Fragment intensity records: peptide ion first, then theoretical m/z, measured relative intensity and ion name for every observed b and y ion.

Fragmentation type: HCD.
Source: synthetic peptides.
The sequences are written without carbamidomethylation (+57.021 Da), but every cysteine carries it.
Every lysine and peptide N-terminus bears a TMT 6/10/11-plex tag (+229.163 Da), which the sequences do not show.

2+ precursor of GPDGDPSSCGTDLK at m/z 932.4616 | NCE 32
287.192(110) (b1)
376.276(190) (y1)
489.360(520) (y2)
499.271(630) (b3)
556.293(40) (b4)
597.305(20) (y9++)
604.387(50) (y3)
671.320(1000) (b5)
705.434(20) (y4)
762.456(60) (y5)
789.369(40) (y13++)
855.405(30) (b7)
922.487(40) (y6)
942.437(20) (b8)
1009.519(40) (y7)
1096.551(20) (y8)
1193.603(490) (y9)
1365.652(140) (y11)
1375.563(130) (b12)
1488.647(20) (b13)
1577.731(20) (y13)

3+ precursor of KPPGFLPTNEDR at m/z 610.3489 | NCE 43
175.119(1000) (y1)
290.146(480) (y2)
294.218(390) (b1++)
342.744(190) (b2++)
366.170(60) (y6++)
391.270(10) (b3++)
419.188(50) (y3)
419.781(550) (b4++)
493.315(670) (b5++)
533.231(100) (y4)
549.857(330) (b6++)
573.283(30) (y10++)
587.428(560) (b1)
598.384(10) (b7++)
621.809(100) (y11++)
634.279(130) (y5)
648.908(30) (b8++)
684.481(20) (b2)
705.929(10) (b9++)
731.332(610) (y6)
838.555(30) (b4)
844.416(80) (y7)
985.624(70) (b5)
991.484(50) (y8)
1048.506(120) (y9)
1098.708(30) (b6)
1145.559(170) (y10)
1242.611(290) (y11)

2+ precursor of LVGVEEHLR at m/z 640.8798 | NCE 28
175.119(630) (y1)
288.203(90) (y2)
343.254(1000) (b1)
425.262(590) (y3)
442.323(380) (b2)
469.756(110) (y8++)
497.282(330) (b7++)
499.344(140) (b3)
553.824(90) (b8++)
554.305(450) (y4)
598.413(150) (b4)
683.347(120) (y5)
727.455(270) (b5)
839.437(410) (y7)
856.498(570) (b6)
938.505(690) (y8)
993.557(210) (b7)
1106.641(140) (b8)

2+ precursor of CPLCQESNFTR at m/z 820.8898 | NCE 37
175.119(500) (y1)
276.167(74) (y2)
390.201(1000) (b1)
423.235(74) (y3)
487.254(37) (b2)
537.278(37) (y4)
600.338(315) (b3)
624.310(296) (y5)
753.353(93) (y6)
760.368(204) (b4)
881.411(111) (y7)
888.427(130) (b5)
1017.469(148) (b6)
1041.442(185) (y8)
1104.502(56) (b7)
1218.544(93) (b8)
1251.579(759) (y10)
1466.661(74) (b10)

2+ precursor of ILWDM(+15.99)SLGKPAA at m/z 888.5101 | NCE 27
258.145(70) (y3)
343.254(280) (b1)
456.338(220) (b2)
615.403(50) (y4)
642.418(100) (b3)
672.424(130) (y5)
717.387(20) (y11++)
757.445(280) (b4)
759.941(1000) (b9++)
785.508(40) (y6)
808.468(40) (b10++)
843.986(220) (b11++)
872.540(50) (y7)
904.480(40) (b5)
991.512(20) (b6)
1019.576(140) (y8)
1104.596(40) (b7)
1134.603(60) (y9)
1161.618(10) (b8)
1320.682(60) (y10)
1433.766(70) (y11)
1518.875(20) (b9)

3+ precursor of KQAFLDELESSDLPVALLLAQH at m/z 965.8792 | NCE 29
156.077(570) (y1)
284.135(150) (y2)
355.172(300) (y3)
358.247(20) (b2++)
393.766(40) (b3++)
467.300(90) (b4++)
468.257(230) (y4)
481.295(90) (y9++)
523.842(120) (b5++)
537.837(10) (y10++)
581.355(600) (b6++)
587.428(20) (b1)
645.877(400) (b7++)
694.425(90) (y6)
702.419(460) (b8++)
765.462(110) (y7)
766.940(660) (b9++)
786.524(20) (b3)
810.456(320) (b10++)
853.972(100) (b11++)
864.530(20) (y8)
911.485(920) (b12++)
961.583(470) (y9)
968.027(1000) (b13++)
1016.554(40) (b14++)
1046.676(20) (b5)
1066.088(130) (b15++)
1074.667(80) (y10)
1101.607(230) (b16++)
1158.149(200) (b17++)
1161.703(30) (b6)
1189.694(50) (y11)
1214.691(110) (b18++)
1271.233(60) (b19++)
1276.726(50) (y12)
1290.746(20) (b7)
1306.751(30) (b20++)
1363.758(70) (y13)
1370.781(30) (b21++)
1403.830(10) (b8)
1492.801(30) (y14)
1532.872(10) (b9)